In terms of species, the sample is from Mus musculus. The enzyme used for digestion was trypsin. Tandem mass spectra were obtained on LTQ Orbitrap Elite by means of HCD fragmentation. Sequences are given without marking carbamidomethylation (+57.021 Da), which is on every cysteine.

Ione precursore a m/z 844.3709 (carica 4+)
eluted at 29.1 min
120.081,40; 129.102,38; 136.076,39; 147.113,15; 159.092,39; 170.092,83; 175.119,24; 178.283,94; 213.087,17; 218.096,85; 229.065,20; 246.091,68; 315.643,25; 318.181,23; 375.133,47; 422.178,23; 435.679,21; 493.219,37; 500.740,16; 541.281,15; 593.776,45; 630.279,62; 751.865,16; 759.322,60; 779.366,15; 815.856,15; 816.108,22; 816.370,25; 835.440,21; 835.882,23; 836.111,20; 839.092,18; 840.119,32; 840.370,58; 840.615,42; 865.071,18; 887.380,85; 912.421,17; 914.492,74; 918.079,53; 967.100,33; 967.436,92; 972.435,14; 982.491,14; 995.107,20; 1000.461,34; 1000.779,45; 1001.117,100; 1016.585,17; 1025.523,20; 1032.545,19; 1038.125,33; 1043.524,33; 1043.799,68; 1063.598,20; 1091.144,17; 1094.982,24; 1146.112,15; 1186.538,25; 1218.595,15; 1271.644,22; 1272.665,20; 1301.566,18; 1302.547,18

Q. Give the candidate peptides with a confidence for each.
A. NMETFCEESRKNFEASLDWLQEHACSR
Conf.: very high, 99%

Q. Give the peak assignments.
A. {"120.081": "imm(F)", "159.092": "imm(W)", "175.119": "y1", "218.096": "a2", "229.065": "b2-NH3", "246.091": "b2", "315.643": "y5^2", "375.133": "b3", "422.178": "y3", "435.679": "y7-NH3^2", "493.219": "y4", "500.740": "y8^2", "593.776": "y9^2", "630.279": "y5", "759.322": "y6", "815.856": "y26^4", "816.108": "y26^4 13C", "840.119": "p-NH3^4", "840.370": "p-NH3^4 13C", "840.615": "p-NH3^4 13C2", "887.380": "y7", "918.079": "y22^3", "967.100": "y23^3", "967.436": "y23^3 13C", "1000.461": "y8", "1000.779": "y24^3", "1001.117": "y24^3 13C", "1043.799": "y25^3", "1186.538": "y9", "1301.566": "y10"}